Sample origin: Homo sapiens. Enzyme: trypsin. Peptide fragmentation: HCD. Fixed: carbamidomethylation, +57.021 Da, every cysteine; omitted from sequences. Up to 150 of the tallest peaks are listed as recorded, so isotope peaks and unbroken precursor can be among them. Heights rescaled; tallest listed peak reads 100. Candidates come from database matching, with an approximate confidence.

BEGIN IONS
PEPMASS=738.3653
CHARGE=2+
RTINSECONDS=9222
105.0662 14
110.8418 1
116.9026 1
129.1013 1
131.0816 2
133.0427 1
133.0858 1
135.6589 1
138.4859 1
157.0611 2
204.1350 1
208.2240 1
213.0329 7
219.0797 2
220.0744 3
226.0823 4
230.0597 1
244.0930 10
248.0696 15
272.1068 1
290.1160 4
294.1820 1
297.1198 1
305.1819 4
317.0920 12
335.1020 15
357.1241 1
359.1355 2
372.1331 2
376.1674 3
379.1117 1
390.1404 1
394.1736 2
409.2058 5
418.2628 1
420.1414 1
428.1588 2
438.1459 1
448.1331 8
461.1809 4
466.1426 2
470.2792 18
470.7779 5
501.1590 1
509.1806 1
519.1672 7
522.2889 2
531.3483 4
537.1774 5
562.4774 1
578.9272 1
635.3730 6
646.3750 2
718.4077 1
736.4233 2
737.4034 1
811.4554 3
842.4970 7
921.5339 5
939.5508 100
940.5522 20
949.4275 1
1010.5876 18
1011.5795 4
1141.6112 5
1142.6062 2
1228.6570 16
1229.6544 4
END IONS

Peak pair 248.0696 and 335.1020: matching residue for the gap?
The separation is 87.0324, consistent with serine (S) at residue mass 87.0320.

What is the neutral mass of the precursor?
(m/z − 1.00728) × 2 = 1474.716 Da.

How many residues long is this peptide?
Peptide length = 14 residues.

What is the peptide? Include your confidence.
- SCSMAPPVDLLTGK, confident

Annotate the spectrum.
939.5508 is y9, 940.5522 is y9 13C, 1010.5876 is y10, 470.2792 is y9++, 1228.6570 is y12, 335.1020 is b3, 248.0696 is b2, 317.0920 is b3-H2O, 448.1331 is b4-H2O, 519.1672 is b5-H2O, 842.4970 is y8, 635.3730 is int PPVDLL, 921.5339 is y9-H2O, 409.2058 is int PPVD, 537.1774 is b5, 470.7779 is y9++ 13C, 290.1160 is int SMA, 305.1819 is y3, 1229.6544 is y12 13C, 531.3483 is y5, 220.0744 is a2, 219.0797 is int SM, 466.1426 is b4, 646.3750 is y6, 522.2889 is int PPVDL, 133.0427 is immonium C(cam), 438.1459 is a4, 509.1806 is a5, 379.1117 is int CSM, 294.1820 is int PPV, 204.1350 is y2, 272.1068 is int SMA-H2O, 129.1013 is y1-H2O, 418.2628 is y4, 230.0597 is b2-H2O

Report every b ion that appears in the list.
b2, b3, b4 and b5.

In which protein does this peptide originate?
Hephaestin (HEPH, Q9BQS7), residues 365 to 378.

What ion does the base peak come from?
The identity of the m/z 939.5508 peak is y9: the last 9 residues (PPVDLLTGK), charge 1+.

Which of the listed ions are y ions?
y2, y3, y4, y5, y6, y8, y9, y10 and y12.